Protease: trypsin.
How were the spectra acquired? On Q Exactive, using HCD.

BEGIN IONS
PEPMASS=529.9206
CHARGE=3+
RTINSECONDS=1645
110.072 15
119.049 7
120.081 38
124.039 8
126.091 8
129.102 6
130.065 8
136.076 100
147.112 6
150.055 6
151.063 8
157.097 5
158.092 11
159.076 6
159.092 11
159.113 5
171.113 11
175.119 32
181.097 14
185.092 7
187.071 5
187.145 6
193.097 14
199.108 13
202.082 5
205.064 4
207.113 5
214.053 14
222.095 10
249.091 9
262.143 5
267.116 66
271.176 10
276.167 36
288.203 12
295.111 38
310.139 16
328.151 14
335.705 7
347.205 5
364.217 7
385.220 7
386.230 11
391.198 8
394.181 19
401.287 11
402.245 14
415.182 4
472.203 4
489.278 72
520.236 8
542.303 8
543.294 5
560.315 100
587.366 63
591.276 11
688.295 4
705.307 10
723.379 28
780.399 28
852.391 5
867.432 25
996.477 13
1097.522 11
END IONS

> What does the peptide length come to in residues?
The peptide has 14 residues.

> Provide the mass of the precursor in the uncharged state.
The expression (m/z − 1.00728) × 3 evaluates to 1586.740 Da.

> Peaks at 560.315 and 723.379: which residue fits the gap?
Difference 163.064, in line with tyrosine (Y) (residue mass 163.063).

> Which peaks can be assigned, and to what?
* 136.076 = imm Y
* 158.092 = y1-NH3
* 159.076 = int AS
* 171.113 = int PT-CO
* 175.119 = y1
* 181.097 = int PT-H2O
* 199.108 = int PT
* 202.082 = int SN
* 267.116 = a2
* 271.176 = y2-NH3
* 288.203 = y2
* 295.111 = b2
* 310.139 = int PTE-H2O
* 328.151 = int PTE
* 385.220 = y3-NH3
* 394.181 = b3
* 402.245 = y3
* 415.182 = int PTES
* 472.203 = int PTESG
* 489.278 = y4
* 542.303 = y5-H2O
* 543.294 = y5-NH3
* 560.315 = y5
* 723.379 = y6
* 780.399 = y7
* 867.432 = y8
* 996.477 = y9
* 1097.522 = y10

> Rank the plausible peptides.
MYVPTESGYASNLR
Probability correct: 0.99
Other possibilities: none in contention

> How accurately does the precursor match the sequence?
Using the theoretical m/z of 529.9206, one obtains an error of 0.0 ppm.

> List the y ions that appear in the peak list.
y1, y2, y3, y4, y5, y6, y7, y8, y9 and y10.